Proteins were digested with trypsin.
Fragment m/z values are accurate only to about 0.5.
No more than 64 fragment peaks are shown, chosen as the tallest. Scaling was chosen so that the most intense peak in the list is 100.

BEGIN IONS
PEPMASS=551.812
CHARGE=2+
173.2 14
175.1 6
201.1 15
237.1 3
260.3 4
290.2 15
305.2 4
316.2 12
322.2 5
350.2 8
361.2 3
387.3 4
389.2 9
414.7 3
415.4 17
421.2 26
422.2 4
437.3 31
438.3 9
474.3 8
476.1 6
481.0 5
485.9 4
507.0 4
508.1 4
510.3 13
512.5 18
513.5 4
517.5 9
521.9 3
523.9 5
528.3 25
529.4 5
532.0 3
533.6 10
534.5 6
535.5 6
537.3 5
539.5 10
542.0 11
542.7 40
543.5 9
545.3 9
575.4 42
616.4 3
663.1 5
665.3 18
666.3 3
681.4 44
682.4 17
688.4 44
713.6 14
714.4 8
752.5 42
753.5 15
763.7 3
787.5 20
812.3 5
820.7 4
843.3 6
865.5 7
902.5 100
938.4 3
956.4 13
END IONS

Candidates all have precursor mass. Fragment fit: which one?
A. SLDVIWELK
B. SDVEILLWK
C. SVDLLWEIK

Option A. Matched b and y ions: 14 for A, 2 for B and 10 for C.

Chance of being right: 99%
Interpreted peaks: y2 260.3, y3 389.2, y4 575.4, y5 688.4, y6 787.5, y7 902.5, b2 201.1, b3 316.2, b4 415.4, b5 528.3, b7 843.3, b8 956.4, b5-H2O 510.3, a2 173.2, a4 387.3, p-H2O++ 542.7, b5 13C 529.4